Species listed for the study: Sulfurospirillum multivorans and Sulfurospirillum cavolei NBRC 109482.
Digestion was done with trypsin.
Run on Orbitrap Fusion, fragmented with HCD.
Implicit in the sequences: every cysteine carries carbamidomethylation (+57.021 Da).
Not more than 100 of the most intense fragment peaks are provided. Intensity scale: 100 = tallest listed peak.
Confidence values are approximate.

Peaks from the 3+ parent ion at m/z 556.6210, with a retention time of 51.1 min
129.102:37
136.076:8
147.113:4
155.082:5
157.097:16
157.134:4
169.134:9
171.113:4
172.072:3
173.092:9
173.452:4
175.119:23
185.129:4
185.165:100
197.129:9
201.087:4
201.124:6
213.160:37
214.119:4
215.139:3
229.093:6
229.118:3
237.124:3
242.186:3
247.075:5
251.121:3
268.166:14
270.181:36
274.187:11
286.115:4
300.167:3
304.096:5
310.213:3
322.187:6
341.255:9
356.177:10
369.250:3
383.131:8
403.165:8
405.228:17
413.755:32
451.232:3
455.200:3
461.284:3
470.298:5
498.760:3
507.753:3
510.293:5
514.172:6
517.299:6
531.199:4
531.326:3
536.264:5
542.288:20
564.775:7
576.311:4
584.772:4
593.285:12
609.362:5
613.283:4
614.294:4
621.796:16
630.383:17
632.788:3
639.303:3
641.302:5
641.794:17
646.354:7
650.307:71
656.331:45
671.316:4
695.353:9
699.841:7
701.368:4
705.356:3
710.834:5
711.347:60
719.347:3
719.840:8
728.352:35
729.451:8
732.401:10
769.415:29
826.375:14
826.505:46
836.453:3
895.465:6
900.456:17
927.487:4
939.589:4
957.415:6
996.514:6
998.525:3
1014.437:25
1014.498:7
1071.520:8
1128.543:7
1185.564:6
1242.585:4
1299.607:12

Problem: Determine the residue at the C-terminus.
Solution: R, arginine.

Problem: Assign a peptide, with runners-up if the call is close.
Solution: VIGVGGGGGNMINHMVR
ID confidence: secure

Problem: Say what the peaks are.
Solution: 129.102 -> GV-CO internal, 157.097 -> GV internal, 171.113 -> IG internal, 172.072 -> GN internal, 175.119 -> y(1), 185.165 -> a(2), 213.160 -> b(2), 214.119 -> GVG internal, 229.093 -> GGN internal, 242.186 -> a(3), 270.181 -> b(3), 274.187 -> y(2), 286.115 -> GGGN internal, 341.255 -> a(4), 369.250 -> b(4), 405.228 -> y(3), 507.753 -> y(8)^2, 536.264 -> y(9)^2, 542.288 -> y(4), 564.775 -> y(10)^2, 584.772 -> y(11)-NH3^2, 593.285 -> y(11)^2, 613.283 -> y(12)-NH3^2, 621.796 -> y(12)^2, 639.303 -> y(5)-NH3, 641.794 -> y(13)-NH3^2, 650.307 -> y(13)^2, 656.331 -> y(5), 699.841 -> y(14)^2, 719.840 -> y(15)-NH3^2, 728.352 -> y(15)^2, 769.415 -> y(6), 900.456 -> y(7), 1014.498 -> y(8), 1071.520 -> y(9), 1128.543 -> y(10), 1185.564 -> y(11), 1242.585 -> y(12), 1299.607 -> y(13)

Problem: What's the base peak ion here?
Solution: Assignment for m/z 185.165: a(2), i.e. the first 2 residues (VI), charge 1+, minus CO.

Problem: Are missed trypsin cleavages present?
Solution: No.

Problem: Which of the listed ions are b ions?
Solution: b2, b3 and b4.

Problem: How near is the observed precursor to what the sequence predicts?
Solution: The m/z should be 556.6205 in theory, so the error is +1.0 ppm.